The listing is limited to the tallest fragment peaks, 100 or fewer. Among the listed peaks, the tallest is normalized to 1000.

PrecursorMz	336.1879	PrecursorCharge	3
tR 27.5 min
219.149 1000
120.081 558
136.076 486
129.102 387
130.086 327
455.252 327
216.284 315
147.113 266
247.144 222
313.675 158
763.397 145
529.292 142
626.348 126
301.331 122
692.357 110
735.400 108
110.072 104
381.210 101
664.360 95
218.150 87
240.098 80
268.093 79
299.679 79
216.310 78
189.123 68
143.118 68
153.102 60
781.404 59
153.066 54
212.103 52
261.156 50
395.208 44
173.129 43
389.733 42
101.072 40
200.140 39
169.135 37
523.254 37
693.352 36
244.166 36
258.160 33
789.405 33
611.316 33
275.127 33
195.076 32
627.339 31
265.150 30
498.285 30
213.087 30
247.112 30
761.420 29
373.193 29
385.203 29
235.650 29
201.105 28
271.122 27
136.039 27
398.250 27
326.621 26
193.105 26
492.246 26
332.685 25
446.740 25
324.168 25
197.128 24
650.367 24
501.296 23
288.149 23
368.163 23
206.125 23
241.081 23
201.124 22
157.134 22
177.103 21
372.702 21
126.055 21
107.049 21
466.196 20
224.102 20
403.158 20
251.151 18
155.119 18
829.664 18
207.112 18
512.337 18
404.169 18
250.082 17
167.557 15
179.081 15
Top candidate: PMRIQYAK
ID confidence: 0.99
Alternative assignments: -
Modified residues: none | Molecular formula: C45H75N13O11S | Calculated monoisotopic mass: 1005.5430 Da | Backbone bonds with an ion: 7 of 7 | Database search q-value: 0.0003 | Residues the ladder does not order: none
Assigned peaks:
  101.072 Q immonium
  129.102 y1-H2O
  130.086 y1-NH3
  136.076 Y immonium
  147.113 y1
  193.105 b3++
  200.140 y2-H2O
  201.105 a2
  201.124 y2-NH3
  218.150 y2
  313.675 b5++
  381.210 y3
  385.203 b3
  389.733 y6++
  395.208 b6++
  398.250 int. RIQ
  446.740 y7-NH3++
  455.252 y7++
  492.246 y4-NH3
  498.285 b4
  529.292 int. MRIQ
  626.348 b5
  789.405 b6

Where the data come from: Source organism: Mus musculus. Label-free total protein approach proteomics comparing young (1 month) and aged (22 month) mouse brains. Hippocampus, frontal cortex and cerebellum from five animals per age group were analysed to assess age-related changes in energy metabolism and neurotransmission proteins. Sample conditions: strain: C57BL/10J; extract: SDS lysate, MED FASP LysC and trypsin digest. Protease for the digest: trypsin. Instrument: Q Exactive HF (fragmentation by HCD).